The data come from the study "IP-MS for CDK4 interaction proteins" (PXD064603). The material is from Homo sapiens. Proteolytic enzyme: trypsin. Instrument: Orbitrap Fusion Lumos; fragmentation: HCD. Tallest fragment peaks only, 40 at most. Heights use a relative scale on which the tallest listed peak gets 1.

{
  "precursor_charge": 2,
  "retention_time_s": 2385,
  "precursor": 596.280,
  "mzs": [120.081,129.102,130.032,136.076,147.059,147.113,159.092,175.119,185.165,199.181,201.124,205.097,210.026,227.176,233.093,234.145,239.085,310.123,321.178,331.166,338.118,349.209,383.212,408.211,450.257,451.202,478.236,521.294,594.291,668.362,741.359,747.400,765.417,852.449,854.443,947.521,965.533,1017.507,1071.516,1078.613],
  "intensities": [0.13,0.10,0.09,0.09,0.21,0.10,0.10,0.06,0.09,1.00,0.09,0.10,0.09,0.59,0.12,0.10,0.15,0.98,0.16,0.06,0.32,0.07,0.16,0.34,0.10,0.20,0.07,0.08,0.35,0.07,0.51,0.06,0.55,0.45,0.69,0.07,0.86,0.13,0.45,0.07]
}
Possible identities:
  C(+71.04)YLFWSSSK, 0.90
PTMs: propionamide on C1 | Chemical formula: C56H78N12O15S | Matched intensity: 45% | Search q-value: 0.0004 | Precursor neutral mass: 1190.545 Da
Peaks accounted for: 120.081 immonium F, 129.102 y1-H2O, 136.076 immonium Y, 147.059 a1, 147.113 y1, 159.092 immonium W, 234.145 y2, 310.123 a2, 321.178 y3, 338.118 b2, 408.211 y4, 451.202 b3, 594.291 y5, 741.359 y6, 854.443 y7, 1017.507 y8